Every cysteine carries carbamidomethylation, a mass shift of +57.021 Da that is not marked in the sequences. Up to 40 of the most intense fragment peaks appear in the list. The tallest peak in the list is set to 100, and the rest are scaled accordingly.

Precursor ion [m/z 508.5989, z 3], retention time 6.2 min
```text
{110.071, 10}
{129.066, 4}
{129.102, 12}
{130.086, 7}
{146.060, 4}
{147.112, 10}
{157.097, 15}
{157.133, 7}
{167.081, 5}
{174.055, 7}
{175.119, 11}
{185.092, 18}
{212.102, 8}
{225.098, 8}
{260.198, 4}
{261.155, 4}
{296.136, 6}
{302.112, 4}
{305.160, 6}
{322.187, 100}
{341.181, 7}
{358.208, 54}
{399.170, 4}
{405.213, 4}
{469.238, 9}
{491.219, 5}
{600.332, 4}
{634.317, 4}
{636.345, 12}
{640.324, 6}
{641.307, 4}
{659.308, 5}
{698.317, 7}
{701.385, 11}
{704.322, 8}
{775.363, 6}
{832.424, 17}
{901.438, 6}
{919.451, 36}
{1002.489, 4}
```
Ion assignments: 110.071 = imm. H, 129.102 = y1-H2O, 130.086 = y1-NH3, 147.112 = y1, 157.133 = a2, 260.198 = y2, 636.345 = b6, 640.324 = y5-CH4SO, 704.322 = y5, 775.363 = y6, 1002.489 = y8
Peptide candidates:
1. LASHLNLAM[+15.9949]CHLK, probability 90%
Molecular formula: C65H110N20O18S2 | Cleavages seen: 6 of 12 | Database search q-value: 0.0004 | Measured neutral mass: 1522.775 Da | Order not shown by the fragments: L1-L5, M9-H11

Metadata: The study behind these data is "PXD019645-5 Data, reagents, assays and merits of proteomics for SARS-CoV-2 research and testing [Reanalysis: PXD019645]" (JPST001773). The enzyme used for digestion was trypsin. Acquisition was done on Orbitrap Fusion Lumos.